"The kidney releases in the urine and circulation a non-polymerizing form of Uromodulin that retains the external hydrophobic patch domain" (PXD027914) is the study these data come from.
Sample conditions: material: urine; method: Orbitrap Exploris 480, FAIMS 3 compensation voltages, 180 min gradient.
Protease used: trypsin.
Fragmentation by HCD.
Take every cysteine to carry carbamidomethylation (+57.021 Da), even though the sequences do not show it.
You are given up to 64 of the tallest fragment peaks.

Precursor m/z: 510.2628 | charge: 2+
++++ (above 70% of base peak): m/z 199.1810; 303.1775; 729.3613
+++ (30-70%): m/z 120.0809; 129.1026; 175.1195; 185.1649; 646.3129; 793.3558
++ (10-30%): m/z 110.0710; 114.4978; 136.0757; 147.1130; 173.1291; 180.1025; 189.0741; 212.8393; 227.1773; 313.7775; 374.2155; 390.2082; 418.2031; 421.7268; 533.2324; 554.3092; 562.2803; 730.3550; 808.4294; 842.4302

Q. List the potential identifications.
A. LLM[Oxidation]LDDQR
Assignment confidence: 99%

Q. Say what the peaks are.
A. 175.1195 = y1 | 303.1775 = y2 | 418.2031 = y3 | 533.2324 = y4 | 646.3129 = y5 | 793.3558 = y6 | 227.1773 = b2 | 374.2155 = b3 | 199.1810 = a2

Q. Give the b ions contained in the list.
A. b2 and b3.

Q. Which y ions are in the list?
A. y1, y2, y3, y4, y5 and y6.

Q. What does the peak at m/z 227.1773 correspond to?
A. m/z 227.1773 is assigned as b2, that is, the first 2 residues (LL), charge 1+.